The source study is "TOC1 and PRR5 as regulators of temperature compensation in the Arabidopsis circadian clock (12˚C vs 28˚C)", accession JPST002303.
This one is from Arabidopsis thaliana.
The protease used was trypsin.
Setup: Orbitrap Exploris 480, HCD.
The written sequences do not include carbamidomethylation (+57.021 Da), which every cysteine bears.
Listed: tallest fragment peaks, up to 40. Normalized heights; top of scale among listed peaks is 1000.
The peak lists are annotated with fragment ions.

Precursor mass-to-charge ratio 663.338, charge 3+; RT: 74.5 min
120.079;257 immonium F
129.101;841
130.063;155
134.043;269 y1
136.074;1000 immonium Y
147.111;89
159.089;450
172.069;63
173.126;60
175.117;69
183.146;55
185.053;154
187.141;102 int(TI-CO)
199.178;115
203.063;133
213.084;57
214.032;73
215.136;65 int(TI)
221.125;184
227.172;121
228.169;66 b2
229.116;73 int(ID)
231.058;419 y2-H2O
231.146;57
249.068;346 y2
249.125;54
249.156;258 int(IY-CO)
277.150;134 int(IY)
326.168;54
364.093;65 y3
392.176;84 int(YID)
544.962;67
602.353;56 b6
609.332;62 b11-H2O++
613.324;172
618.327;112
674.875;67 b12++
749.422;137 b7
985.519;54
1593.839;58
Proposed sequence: KVFGGLFKQETIYIDDD, fairly high
PTMs: none
Formula: C92H138N20O29
Share of listed intensity explained: 52%
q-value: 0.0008
Stretches of unproven order: K1-V2, F3-L6, K8-I12, Y13-I14